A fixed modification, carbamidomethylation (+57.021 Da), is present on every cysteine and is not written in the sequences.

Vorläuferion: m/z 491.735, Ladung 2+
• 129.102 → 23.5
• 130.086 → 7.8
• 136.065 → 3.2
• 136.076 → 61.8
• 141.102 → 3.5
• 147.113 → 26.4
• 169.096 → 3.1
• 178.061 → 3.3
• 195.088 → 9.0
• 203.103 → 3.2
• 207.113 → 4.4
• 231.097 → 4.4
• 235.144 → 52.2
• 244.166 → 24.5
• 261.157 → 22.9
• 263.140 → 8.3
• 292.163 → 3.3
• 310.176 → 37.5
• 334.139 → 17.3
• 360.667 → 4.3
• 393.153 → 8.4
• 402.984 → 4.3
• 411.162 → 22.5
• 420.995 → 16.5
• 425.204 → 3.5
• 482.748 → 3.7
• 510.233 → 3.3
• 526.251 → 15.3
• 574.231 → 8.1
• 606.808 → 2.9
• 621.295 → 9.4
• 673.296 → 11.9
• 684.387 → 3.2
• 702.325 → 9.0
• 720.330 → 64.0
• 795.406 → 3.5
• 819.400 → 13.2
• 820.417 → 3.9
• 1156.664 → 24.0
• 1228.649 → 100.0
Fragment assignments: {"147.113": "y1 +K", "310.176": "y2 +Y", "425.204": "y3 +D", "526.251": "y4 +T", "720.330": "y6 +GH", "360.667": "y6++", "819.400": "y7 +V", "263.140": "b2 +YV", "673.296": "b6", "129.102": "y1-H2O", "130.086": "y1-NH3", "702.325": "y6-H2O", "235.144": "a2", "292.163": "a3", "195.088": "GH internal", "411.162": "GHTD internal", "136.076": "Y immonium"}
Best match: YVGHTDYK (confidence 99%)
Intensity explained: 57%
Termini: one end was not made by the enzyme

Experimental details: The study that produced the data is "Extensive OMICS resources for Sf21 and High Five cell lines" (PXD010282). Species in the dataset: Spodoptera frugiperda and Trichoplusia ni. Experimental condition: strain: High Five; material: cells; extract: tryptic peptides, high pH reversed-phase prefractionated; method: MaxQuant Andromeda peak list, HCD FTMS. The enzyme used for digestion was trypsin. Note that fragments of known charge are reported as if singly charged.